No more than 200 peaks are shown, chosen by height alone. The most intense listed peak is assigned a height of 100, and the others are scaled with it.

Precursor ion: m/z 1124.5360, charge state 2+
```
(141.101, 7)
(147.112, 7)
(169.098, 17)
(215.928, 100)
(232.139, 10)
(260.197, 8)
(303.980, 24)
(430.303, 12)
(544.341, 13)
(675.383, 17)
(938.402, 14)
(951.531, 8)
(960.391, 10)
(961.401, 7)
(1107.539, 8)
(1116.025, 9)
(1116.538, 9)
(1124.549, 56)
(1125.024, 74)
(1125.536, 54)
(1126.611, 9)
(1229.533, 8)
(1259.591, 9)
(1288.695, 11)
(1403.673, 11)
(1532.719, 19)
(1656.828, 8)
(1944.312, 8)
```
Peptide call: PAFGTNQEDYSSYIMNGIIK
How sure: 99%
Other possibilities: none in contention
Modifications: none | Calculated monoisotopic mass: 2247.0518 Da | Precursor mass error: +2.5 ppm | Intensity explained: 27% | Backbone bonds with an ion: 10 of 19 | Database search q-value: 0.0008 | Protein: Vesicle-fusing ATPase (nsfa, A0A8M9PEX3) | Position in protein: 490-509 | Species: Danio rerio | Observed mass: 2247.057 Da | Residues whose order the peaks leave open: P1-A2, F3-Q7, Y10-S12, Y13-I14, G17-I18
Fragment ions: 1532.719 y13, 675.383 y6, 169.098 b2, 544.341 y5, 430.303 y4, 1403.673 y12, 960.391 b9, 1116.025 p-NH3++, 951.531 y8, 260.197 y2, 961.401 b9 iso1, 147.112 y1, 141.101 a2

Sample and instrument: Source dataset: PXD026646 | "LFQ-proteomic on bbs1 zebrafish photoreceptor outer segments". The analysed material came from Danio rerio. The sample: material: photoreceptor outer segments (retina); genotype: bbs1 knockout; time: adult, 5 months; extract: sucrose gradient enriched outer segments. Protein digestion was performed with trypsin. Instrument: Q Exactive HF (fragmentation by HCD).